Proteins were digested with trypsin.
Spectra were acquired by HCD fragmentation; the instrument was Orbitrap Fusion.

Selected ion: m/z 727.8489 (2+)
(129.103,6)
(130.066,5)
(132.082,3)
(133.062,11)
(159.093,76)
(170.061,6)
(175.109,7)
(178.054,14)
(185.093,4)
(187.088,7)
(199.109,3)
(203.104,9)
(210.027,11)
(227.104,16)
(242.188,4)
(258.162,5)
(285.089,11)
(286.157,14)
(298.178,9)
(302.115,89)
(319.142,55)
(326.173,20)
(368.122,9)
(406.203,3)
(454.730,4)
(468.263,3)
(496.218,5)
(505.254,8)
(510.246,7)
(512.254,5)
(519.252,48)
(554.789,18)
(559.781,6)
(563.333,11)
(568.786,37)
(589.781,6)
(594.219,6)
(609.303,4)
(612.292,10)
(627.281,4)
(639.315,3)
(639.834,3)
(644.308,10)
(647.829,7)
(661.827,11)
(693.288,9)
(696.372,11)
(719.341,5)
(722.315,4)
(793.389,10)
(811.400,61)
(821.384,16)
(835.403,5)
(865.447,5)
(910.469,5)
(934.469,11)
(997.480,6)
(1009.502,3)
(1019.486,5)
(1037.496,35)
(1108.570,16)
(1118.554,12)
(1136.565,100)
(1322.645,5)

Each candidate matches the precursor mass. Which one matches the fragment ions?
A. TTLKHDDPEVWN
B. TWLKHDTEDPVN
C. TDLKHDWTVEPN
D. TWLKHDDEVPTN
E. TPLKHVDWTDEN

A, i.e. TTLKHDDPEVWN. Match counts for b and y ions: 14 for A, 4 for B, 4 for C, 3 for D and 4 for E.

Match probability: 99%
Peak identities:
133.062: y1
159.093: immonium W
175.109: a2
185.093: b2-18
199.109: internal-PE-28
203.104: b2
227.104: internal-PE
242.188: internal-LK
258.162: internal-VW-28
286.157: internal-VW
298.178: b3-18
302.115: y2-17
319.142: y2
326.173: internal-PEV
368.122: internal-HDD
406.203: b7^2
454.730: b8^2
496.218: internal-KHDD
510.246: b9-18^2
512.254: internal-PEVW
519.252: b9^2
559.781: b10-18^2
563.333: b5-18
568.786: b10^2
627.281: y5-17
644.308: y5
661.827: b11^2
696.372: b6
719.341: prec-17^2
793.389: b7-18
811.400: b7
1009.502: a9
1019.486: b9-18
1037.496: b9
1108.570: a10
1118.554: b10-18
1136.565: b10
1322.645: b11